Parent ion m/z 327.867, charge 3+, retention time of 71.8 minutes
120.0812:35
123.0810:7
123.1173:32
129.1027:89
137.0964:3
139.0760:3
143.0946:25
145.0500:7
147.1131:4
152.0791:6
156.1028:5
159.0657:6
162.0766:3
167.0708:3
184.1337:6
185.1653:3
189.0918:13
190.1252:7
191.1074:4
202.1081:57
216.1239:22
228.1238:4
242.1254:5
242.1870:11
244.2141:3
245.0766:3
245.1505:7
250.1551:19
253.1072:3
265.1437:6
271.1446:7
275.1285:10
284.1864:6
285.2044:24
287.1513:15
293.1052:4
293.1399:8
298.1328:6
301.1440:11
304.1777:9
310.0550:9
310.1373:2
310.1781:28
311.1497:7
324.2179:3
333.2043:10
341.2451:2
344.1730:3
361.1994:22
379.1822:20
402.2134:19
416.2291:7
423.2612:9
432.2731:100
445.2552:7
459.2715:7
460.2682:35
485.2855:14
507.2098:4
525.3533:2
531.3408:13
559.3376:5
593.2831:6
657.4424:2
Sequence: FRGVVIKY, 0.98
Mods: none | Chemical formula: C48H76N12O10 | Calculated mass: 980.5807 Da | Share of listed intensity explained: 34% | Bonds covered: 5 of 7 | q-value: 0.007 | Protein's organism: Homo sapiens | Neutral mass: 980.579 Da | Residues whose order the peaks leave open: F1-R2, K7-Y8
Peaks accounted for:
120.0812:35 <imm F>
123.0810:7 <n/a>
123.1173:32 <n/a>
129.1027:89 <n/a>
137.0964:3 <n/a>
139.0760:3 <n/a>
143.0946:25 <n/a>
145.0500:7 <n/a>
147.1131:4 <n/a>
152.0791:6 <n/a>
156.1028:5 <n/a>
159.0657:6 <n/a>
162.0766:3 <n/a>
167.0708:3 <n/a>
184.1337:6 <n/a>
185.1653:3 <n/a>
189.0918:13 <n/a>
190.1252:7 <n/a>
191.1074:4 <n/a>
202.1081:57 <n/a>
216.1239:22 <n/a>
228.1238:4 <n/a>
242.1254:5 <n/a>
242.1870:11 <n/a>
244.2141:3 <n/a>
245.0766:3 <n/a>
245.1505:7 <n/a>
250.1551:19 <n/a>
253.1072:3 <n/a>
265.1437:6 <n/a>
271.1446:7 <n/a>
275.1285:10 <n/a>
284.1864:6 <n/a>
285.2044:24 <n/a>
287.1513:15 <b2-NH3>
293.1052:4 <n/a>
293.1399:8 <n/a>
298.1328:6 <n/a>
301.1440:11 <n/a>
304.1777:9 <b2>
310.0550:9 <n/a>
310.1373:2 <n/a>
310.1781:28 <y2>
311.1497:7 <n/a>
324.2179:3 <n/a>
333.2043:10 <a3>
341.2451:2 <n/a>
344.1730:3 <b3-NH3>
361.1994:22 <b3>
379.1822:20 <n/a>
402.2134:19 <n/a>
416.2291:7 <n/a>
423.2612:9 <y3>
432.2731:100 <a4>
445.2552:7 <n/a>
459.2715:7 <n/a>
460.2682:35 <b4>
485.2855:14 <n/a>
507.2098:4 <n/a>
525.3533:2 <n/a>
531.3408:13 <a5>
559.3376:5 <b5>
593.2831:6 <n/a>
657.4424:2 <n/a>

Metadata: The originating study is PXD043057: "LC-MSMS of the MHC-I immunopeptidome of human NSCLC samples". Sample source (organism): Homo sapiens. Experimental condition: material: lung tumor tissue; clinical group: non-small cell lung carcinoma; extract: MHC class I immunoprecipitation (W6/32), eluted peptides. The peptides were analyzed without enzymatic digestion. These spectra were measured on orbitrap.